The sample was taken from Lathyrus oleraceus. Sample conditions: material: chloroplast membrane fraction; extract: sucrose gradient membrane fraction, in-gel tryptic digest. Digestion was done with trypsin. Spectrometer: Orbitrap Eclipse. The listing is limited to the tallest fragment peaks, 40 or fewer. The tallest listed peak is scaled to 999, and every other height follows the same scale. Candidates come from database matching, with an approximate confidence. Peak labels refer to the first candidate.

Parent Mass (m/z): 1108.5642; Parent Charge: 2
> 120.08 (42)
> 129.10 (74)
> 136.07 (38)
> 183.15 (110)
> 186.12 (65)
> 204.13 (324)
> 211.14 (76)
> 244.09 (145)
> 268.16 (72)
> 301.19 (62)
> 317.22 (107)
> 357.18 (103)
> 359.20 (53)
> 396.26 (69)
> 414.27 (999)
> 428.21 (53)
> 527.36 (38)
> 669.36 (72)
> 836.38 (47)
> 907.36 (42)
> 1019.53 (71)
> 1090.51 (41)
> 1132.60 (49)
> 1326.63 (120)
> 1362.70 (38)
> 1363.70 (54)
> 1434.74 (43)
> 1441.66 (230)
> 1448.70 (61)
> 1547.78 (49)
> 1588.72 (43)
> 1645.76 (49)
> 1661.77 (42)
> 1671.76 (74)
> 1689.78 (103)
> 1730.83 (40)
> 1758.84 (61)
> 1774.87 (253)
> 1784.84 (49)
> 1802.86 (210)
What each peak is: {"204.13": "y2", "317.22": "y3", "414.27": "y4", "527.36": "y5", "1448.70": "y13", "1547.78": "y14", "244.09": "b2", "357.18": "b3", "428.21": "b4", "669.36": "b6", "1326.63": "b12", "1441.66": "b13", "1588.72": "b14", "1689.78": "b15", "1802.86": "b16", "129.10": "y1-H2O", "186.12": "y2-H2O", "396.26": "y4-H2O", "1671.76": "b15-H2O", "836.38": "b15-H2O++", "1784.84": "b16-H2O", "1774.87": "a16", "183.15": "internal IP-CO", "211.14": "internal IP", "268.16": "internal PLG", "120.08": "immonium F"}
Proposed peptides:
  DQLAQLVGDRDDDFTIPLGK (99%)
PTMs: none | Chemical formula: C96H154N26O34 | Calculated monoisotopic mass: 2215.1121 Da | Error: +0.8 ppm | Cleavages seen: 12 of 19 | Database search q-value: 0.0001 | Protein: Uncharacterized protein (KIW84_020459, A0A9D4Y549) | Location: 98-117 | Species: Pisum sativum | Order taken from the database: D1-Q2, Q5-L6, G8-D12, G19-K20